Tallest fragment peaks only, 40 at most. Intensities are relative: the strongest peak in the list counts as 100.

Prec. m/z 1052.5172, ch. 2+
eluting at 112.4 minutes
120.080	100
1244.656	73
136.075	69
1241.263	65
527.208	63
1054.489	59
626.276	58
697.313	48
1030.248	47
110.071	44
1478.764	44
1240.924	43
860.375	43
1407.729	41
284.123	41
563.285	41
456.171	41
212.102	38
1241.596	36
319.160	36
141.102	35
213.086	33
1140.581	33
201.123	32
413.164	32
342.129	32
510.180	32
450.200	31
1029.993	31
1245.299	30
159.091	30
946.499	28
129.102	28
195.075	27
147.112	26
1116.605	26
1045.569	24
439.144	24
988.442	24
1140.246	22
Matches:
1. NPDEAVAYGAAVQAAILMGDK [0.99]
Modified residues: none
Chemical formula: C91H146N24O31S
Monoisotopic mass: 2103.0307 Da
Cleavages seen: 13 of 20
Observed mass: 2103.020 Da
Annotation:
129.10 y1-H2O
136.08 Imm-Y
147.11 y1
195.08 b2-NH3
212.10 b2
213.09 int. PD
319.16 y3
342.13 int. PDE
413.16 int. PDEA
439.14 b4-NH3
450.20 y4
456.17 b4
510.18 b5-NH3
527.21 b5
563.29 y5
626.28 b6
697.31 b7
860.38 b8
946.50 y9
988.44 b10
1045.57 y10
1116.61 y11
1244.66 y13
1407.73 y14
1478.76 y15

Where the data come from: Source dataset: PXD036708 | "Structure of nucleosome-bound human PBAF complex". The sample is from Homo sapiens. Conditions of this sample: strain: Expi293F; material: purified recombinant PBAF complex bound to acetylated nucleosome; treatment: DSS cross-linking with ADP-BeF3. The proteins underwent trypsin digestion. The peptide ions were fragmented by HCD; the mass spectrometer was Q Exactive.